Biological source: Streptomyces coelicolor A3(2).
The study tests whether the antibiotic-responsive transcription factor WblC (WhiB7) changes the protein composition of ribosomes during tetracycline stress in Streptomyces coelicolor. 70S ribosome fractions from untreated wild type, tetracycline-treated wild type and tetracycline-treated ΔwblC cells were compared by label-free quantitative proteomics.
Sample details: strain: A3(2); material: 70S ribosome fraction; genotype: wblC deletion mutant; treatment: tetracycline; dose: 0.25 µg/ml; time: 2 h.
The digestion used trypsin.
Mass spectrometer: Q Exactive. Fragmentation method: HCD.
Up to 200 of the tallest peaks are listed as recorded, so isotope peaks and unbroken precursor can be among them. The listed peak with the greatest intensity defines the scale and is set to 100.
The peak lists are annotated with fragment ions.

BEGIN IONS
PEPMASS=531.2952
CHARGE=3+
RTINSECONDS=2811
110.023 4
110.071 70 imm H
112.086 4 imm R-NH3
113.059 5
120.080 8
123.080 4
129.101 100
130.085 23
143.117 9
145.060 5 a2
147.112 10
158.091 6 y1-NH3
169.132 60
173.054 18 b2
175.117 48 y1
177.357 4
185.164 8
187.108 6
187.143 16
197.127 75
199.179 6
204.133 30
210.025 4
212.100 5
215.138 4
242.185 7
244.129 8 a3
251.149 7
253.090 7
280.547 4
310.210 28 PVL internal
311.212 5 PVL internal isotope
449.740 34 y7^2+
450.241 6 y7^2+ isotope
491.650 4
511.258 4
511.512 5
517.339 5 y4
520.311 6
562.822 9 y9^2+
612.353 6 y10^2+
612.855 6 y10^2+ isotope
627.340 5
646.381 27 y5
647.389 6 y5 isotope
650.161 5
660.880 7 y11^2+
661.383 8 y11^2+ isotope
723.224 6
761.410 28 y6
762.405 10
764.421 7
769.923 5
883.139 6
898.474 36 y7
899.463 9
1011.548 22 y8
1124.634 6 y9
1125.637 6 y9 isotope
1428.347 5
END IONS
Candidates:
1. DGVPVLLHDETLKR 0.99
Mass error: -5.8 ppm
Explained intensity: 46%
Bonds covered: 10 of 13
From protein: GP-PDE domain-containing protein (SCO5661, O86738)
Position in protein: 51-64
Precursor neutral mass: 1590.864 Da